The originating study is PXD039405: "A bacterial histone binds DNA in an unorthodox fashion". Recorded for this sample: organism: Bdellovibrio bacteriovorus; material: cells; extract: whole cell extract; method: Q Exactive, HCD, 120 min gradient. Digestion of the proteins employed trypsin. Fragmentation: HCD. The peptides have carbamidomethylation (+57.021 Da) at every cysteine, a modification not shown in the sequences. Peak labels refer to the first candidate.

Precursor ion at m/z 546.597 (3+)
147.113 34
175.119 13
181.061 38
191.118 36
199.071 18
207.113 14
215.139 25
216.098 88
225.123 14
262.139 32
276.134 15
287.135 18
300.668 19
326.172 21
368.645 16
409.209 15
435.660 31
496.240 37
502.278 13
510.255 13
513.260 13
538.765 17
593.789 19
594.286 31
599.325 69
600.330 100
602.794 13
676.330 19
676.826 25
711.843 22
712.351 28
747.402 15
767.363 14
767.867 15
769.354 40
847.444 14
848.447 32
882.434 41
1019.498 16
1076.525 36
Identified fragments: 147.11 y1 +K | 262.14 y2 +D | 409.21 y3 +F | 496.24 y4 +S | 769.35 y6 +CI | 882.43 y7 +L | 1019.50 y8 +H | 510.26 y8++ | 1076.53 y9 +G | 538.77 y9++ | 602.79 y10++ +Q | 676.33 y11++ +F | 711.84 y12++ +A | 216.10 b2 +SQ | 287.14 b3 +A | 593.79 y10-H2O++ | 594.29 y10-NH3++ | 767.36 y13-NH3++ | 199.07 b2-NH3 | 276.13 internal FQ | 676.83 y11++ iso1 | 712.35 y12++ iso1 | 767.87 y13-NH3++ iso1
Best match: SQAFQGHLCISFDK (0.99)
Modified residues: only the fixed ones
Chemical formula: C72H108N20O22S
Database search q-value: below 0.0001
Protein: Transcriptional regulator (B9G79_03850, A0A1Z3N5J7)
Position in protein: 206-219
Species: Bdellovibrio bacteriovorus
Precursor neutral mass: 1636.769 Da
Order not shown by the fragments: S1-Q2, C9-I10